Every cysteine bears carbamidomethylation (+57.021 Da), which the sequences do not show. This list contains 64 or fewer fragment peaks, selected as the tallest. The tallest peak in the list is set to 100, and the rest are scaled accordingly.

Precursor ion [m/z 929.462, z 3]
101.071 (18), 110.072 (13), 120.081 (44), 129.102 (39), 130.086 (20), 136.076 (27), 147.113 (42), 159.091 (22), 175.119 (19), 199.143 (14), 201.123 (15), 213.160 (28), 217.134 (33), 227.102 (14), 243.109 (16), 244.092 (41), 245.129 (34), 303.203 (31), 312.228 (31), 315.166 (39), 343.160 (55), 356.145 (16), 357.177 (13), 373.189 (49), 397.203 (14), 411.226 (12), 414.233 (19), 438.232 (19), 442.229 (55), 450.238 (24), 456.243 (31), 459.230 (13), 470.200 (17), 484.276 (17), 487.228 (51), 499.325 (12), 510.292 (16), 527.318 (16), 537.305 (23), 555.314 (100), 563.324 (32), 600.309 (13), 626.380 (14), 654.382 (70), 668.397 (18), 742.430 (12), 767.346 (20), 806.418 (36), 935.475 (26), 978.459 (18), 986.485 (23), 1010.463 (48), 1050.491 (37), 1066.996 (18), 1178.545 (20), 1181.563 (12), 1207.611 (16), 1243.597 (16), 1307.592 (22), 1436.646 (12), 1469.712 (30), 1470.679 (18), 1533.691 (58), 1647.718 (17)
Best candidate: AGDVVLVIPFQNPEEQDEGWLM[+15.9949]GVK
How sure: confident
Molecular formula: C125H192N30O40S
Monoisotopic mass: 2785.3633 Da
Intensity explained: 79%
Bond coverage: 18 of 24
Protein match: Myc box-dependent-interacting protein 1 (Bin1, O08539)
Species: Mus musculus
Precursor neutral mass: 2785.364 Da
What each peak is:
147.113,y1
303.203,y3
450.238,y4
563.324,y5
806.418,y7
935.475,y8
1050.491,y9
1178.545,y10
1307.592,y11
1436.646,y12
1533.691,y13
767.346,y13(2+)
1647.718,y14
1010.463,y17(2+)
1066.996,y18(2+)
244.092,b3
343.160,b4
442.229,b5
555.314,b6
654.382,b7
129.102,y1-H2O
130.086,y1-NH3
499.325,y5-CH4SO
459.230,y8-H2O(2+)
1243.597,y11-CH4SO
978.459,y17-CH4SO(2+)
537.305,b6-H2O
101.071,a2
315.166,a4
414.233,a5
527.318,a6
199.143,int(VV)
213.160,int(VL)
217.134,int(PF-CO)
227.102,int(PE)
243.109,int(QN)
245.129,int(PF)
312.228,int(VVL)
356.145,int(PEE)
373.189,int(PFQ)
487.228,int(PFQN)
120.081,F immonium
159.091,W immonium

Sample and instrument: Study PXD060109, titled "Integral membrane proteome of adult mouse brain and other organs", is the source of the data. Organism of origin: Mus musculus. The digestion used trypsin.